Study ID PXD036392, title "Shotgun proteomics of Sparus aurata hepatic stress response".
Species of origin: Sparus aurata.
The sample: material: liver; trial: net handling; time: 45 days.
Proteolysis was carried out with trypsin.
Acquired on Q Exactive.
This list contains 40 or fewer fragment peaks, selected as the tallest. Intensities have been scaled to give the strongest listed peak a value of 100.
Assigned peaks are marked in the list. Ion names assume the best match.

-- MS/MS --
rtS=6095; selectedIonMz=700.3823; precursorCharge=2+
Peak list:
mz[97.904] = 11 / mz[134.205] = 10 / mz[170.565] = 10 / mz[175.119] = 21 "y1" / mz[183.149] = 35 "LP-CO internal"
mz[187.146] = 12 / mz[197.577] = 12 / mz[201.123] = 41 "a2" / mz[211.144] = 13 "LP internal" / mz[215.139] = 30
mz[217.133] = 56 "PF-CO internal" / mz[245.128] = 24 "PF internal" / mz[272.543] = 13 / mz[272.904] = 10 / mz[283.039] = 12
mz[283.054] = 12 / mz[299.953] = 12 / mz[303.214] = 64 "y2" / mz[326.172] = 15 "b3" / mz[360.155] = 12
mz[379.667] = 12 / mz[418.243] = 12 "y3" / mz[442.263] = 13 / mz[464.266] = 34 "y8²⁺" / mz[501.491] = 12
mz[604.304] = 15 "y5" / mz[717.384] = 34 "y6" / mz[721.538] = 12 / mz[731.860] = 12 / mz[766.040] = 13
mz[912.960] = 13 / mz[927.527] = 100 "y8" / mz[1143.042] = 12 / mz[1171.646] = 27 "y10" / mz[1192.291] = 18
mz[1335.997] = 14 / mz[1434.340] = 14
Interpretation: DLPFPIIADDKR
Confidence: 99%
Monoisotopic mass: 1398.7507 Da | Precursor error: -0.5 ppm | Backbone bonds with an ion: 8 of 11 | Protein's organism: Sparus aurata | Measured neutral mass: 1398.750 Da